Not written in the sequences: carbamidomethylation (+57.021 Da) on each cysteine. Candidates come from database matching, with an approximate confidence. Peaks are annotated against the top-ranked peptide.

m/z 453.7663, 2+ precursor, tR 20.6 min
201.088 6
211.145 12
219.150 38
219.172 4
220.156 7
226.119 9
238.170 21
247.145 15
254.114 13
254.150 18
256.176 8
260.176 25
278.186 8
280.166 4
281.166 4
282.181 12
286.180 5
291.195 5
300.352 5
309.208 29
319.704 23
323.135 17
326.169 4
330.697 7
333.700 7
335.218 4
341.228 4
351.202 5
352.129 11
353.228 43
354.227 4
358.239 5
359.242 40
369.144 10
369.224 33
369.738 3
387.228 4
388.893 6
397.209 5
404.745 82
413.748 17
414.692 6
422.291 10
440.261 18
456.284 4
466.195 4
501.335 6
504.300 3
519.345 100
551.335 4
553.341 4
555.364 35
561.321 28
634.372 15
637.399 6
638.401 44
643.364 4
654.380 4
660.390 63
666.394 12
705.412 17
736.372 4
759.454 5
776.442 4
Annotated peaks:
- y4, 504.30
- y5 +G, 561.32
- y5^2, 281.17
- y6 +V, 660.39
- y6^2, 330.70
- y7 +V, 759.45
- b2 +FV, 247.15
- y6-17, 643.36
- a2, 219.15
- a2 isotope, 220.16
Likeliest peptide: FVVGSHVR[+6.0201]
Reliability: 0.98
Precursor mass error: +0.2 ppm
Share of listed intensity explained: 18%
Bonds covered: 4 of 7
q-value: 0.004
Taxon: Homo sapiens

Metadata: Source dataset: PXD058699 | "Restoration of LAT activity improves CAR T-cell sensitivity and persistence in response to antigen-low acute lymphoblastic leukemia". Taxon: Homo sapiens. The study asks why CD22BBz CAR T-cells respond poorly to antigen-low leukemia, using SILAC phosphoproteomics. CD22BBz CAR Jurkat cells were co-incubated for 15 minutes with NALM6 cells expressing wild-type or low CD22. Heavy and light CAR-Jurkat cells were mixed per replicate, with label-flip in two of four replicates. Digest: trypsin. Peptides were fragmented with HCD and the spectra were recorded on Q Exactive HF-X.